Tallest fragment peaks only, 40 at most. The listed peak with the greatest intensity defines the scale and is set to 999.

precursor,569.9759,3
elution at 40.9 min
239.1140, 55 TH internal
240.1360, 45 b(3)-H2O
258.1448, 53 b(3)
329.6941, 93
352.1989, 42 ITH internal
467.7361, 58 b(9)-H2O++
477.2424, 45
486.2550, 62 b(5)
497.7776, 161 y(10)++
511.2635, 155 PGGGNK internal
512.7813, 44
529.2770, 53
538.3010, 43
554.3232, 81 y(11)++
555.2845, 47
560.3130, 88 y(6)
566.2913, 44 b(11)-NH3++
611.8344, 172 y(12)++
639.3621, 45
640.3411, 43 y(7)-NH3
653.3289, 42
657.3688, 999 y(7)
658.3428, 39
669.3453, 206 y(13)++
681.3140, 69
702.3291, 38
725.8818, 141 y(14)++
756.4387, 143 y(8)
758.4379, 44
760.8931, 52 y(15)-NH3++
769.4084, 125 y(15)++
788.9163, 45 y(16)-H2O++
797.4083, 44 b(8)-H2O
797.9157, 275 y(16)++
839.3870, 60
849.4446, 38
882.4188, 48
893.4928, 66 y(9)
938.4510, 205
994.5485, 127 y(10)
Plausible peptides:
- IGSLDN[+0.9840]ITHVPGGGNKK	firm
PTMs: deamidation on N6
Mass error: +6.3 ppm
Bonds covered: 11 of 16
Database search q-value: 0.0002
From protein: Microtubule-associated protein tau (MAPT, P10636)
Location: 671-687
Species: Homo sapiens
Neutral mass: 1706.906 Da
Order not shown by the fragments: G12-K17

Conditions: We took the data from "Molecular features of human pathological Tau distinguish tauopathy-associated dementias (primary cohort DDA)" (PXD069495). Sample organism: Homo sapiens. The sample: material: cerebral cortex; clinical group: Alzheimer disease; extract: sarkosyl-insoluble fraction. The proteins underwent trypsin digestion. The experiment used timsTOF Pro as its mass spectrometer.